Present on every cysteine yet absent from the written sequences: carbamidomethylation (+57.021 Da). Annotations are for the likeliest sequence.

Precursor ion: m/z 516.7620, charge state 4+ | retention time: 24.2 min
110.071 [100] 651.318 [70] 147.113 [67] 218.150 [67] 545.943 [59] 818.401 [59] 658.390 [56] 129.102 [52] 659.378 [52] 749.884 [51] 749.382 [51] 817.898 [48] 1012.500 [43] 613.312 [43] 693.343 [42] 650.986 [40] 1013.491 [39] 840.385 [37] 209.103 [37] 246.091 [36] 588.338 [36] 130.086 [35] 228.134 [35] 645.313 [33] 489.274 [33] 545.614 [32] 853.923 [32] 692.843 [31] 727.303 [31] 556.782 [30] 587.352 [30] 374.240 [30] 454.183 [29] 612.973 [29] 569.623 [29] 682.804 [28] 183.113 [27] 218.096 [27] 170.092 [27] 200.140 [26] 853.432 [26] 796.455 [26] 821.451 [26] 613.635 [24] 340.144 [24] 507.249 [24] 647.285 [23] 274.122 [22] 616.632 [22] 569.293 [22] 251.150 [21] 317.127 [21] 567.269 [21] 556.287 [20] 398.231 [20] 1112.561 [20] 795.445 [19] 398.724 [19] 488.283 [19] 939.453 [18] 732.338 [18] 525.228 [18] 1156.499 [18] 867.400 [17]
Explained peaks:
* 147.113 = y1 +K
* 218.150 = y2 +A
* 374.240 = y4 +GV
* 488.283 = y5 +N
* 587.352 = y6 +V
* 658.390 = y7 +A
* 795.445 = y8 +H
* 398.231 = y8++
* 1012.500 = y10 +GC
* 556.287 = y11++ +V
* 692.843 = y13++ +CI
* 749.382 = y14++ +L
* 545.614 = y15+++ +H
* 853.432 = y16++ +A
* 569.293 = y16+++
* 612.973 = y17+++ +M
* 650.986 = y18+++ +N
* 228.134 = b2 +IN
* 567.269 = b5 +MAH
* 840.385 = b7 +LC
* 129.102 = y1-H2O
* 130.086 = y1-NH3
* 200.140 = a2
* 317.127 = internal NMA
* 340.144 = internal MAH
* 454.183 = internal NMAH
* 110.071 = immonium H
* 569.623 = y16+++ isotope
* 613.312 = y17+++ isotope
* 651.318 = y18+++ isotope
* 693.343 = y13++ isotope
* 749.884 = y14++ isotope
Assignment: INMAHLCIVGCHAVNGVAK [high, 99%]
Modified residues: only the fixed ones | Formula: C87H146N28O24S3 | Theoretical neutral mass: 2063.0227 Da | Intensity explained: 56% | Backbone bonds with an ion: 16 of 18 | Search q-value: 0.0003 | Protein match: Glycogen phosphorylase, liver form (Pygl, Q9ET01)

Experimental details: Derived from Mus musculus. Recorded for this sample: material: liver tissue; health: normal tissue. Protease used: trypsin. Spectra from Orbitrap Fusion, fragmentation method HCD.